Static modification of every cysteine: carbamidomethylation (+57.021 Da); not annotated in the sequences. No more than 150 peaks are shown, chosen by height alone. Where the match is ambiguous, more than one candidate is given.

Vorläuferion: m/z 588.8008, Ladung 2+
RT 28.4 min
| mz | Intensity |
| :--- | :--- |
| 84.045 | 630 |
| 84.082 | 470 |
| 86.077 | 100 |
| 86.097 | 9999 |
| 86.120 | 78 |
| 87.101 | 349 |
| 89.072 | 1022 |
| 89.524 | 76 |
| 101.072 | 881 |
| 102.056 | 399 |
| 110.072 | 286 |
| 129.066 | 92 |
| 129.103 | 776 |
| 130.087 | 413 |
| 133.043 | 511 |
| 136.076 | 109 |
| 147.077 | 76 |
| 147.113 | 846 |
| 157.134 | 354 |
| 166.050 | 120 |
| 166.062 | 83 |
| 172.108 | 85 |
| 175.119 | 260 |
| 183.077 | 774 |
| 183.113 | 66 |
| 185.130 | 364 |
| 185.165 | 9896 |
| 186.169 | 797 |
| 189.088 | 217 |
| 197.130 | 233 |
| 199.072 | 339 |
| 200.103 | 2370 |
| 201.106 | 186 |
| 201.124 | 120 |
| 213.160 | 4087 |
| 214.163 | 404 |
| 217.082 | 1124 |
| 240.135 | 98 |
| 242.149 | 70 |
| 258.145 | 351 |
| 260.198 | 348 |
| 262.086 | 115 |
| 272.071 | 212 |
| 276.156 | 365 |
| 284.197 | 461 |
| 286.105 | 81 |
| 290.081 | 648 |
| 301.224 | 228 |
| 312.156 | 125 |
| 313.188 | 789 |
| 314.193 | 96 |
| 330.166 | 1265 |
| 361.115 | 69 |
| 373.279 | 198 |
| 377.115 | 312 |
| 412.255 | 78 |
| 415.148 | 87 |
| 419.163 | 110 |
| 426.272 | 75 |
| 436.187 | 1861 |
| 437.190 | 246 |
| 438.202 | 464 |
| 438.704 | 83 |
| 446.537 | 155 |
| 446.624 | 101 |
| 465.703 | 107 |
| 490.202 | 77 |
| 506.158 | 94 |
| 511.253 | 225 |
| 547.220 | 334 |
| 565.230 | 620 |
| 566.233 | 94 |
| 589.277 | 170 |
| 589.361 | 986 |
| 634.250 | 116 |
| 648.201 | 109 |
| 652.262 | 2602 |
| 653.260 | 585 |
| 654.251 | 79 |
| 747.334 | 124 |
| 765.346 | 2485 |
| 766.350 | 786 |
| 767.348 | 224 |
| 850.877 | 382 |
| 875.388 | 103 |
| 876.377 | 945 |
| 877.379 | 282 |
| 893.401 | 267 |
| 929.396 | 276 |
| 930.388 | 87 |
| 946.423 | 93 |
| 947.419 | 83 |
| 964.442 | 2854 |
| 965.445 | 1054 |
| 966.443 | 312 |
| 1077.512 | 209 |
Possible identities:
  VIAQLSECEK [very strong]
Mods: only the fixed ones | Formula: C49H85N13O18S | Precursor error: +1.2 ppm | Bonds covered: 8 of 9 | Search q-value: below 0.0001 | Precursor neutral mass: 1175.587 Da | Residues whose order the peaks leave open: V1-I2
Peaks accounted for:
  147.113 y1
  276.156 y2
  436.187 y3
  565.230 y4
  652.262 y5
  765.346 y6
  893.401 y7
  964.442 y8
  213.160 b2
  284.197 b3
  412.255 b4
  129.103 y1-H2O
  130.087 y1-NH3
  258.145 y2-H2O
  419.163 y3-NH3
  547.220 y4-H2O
  634.250 y5-H2O
  747.334 y6-H2O
  875.388 y7-H2O
  876.377 y7-NH3
  438.202 y7-H2O++
  946.423 y8-H2O
  185.165 a2
  157.134 internal IA-CO
  172.108 internal AQ-CO
  183.113 internal LS-H2O
  185.130 internal IA
  189.088 internal SE-CO
  199.072 internal SE-H2O
  200.103 internal AQ
  201.124 internal LS
  217.082 internal SE
  242.149 internal QL
  262.086 internal EC-CO
  272.071 internal EC-H2O
  290.081 internal EC
  312.156 internal LSE-H2O
  313.188 internal IAQ
  330.166 internal LSE
  377.115 internal SEC
  426.272 internal IAQL
  506.158 internal SECE
  84.045 imm. E-H2O
  84.082 imm. K-NH3
  86.097 imm. L/I
  101.072 imm. Q
  102.056 imm. E
  133.043 imm. C(cam)
  87.101 imm. L/I isotope
  186.169 a2 isotope
  201.106 internal AQ isotope
  214.163 b2 isotope
  314.193 internal IAQ isotope
  437.190 y3 isotope
  438.704 y7-H2O++ isotope
  566.233 y4 isotope
  653.260 y5 isotope
  766.350 y6 isotope
  767.348 y6 2nd isotope
  877.379 y7-NH3 isotope
  947.419 y8-H2O isotope
  965.445 y8 isotope
  966.443 y8 2nd isotope

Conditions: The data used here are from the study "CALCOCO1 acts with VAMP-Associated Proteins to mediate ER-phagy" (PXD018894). Derived from Homo sapiens. The sample: strain: Flp-In T-REx HEK293; material: cell lysate; genotype: stable expression of EGFP-CALCOCO1; treatment: bait: EGFP-CALCOCO1; extract: GFP immunoprecipitate. Digestion: trypsin. Note that the data were acquired on Q Exactive with HCD fragmentation.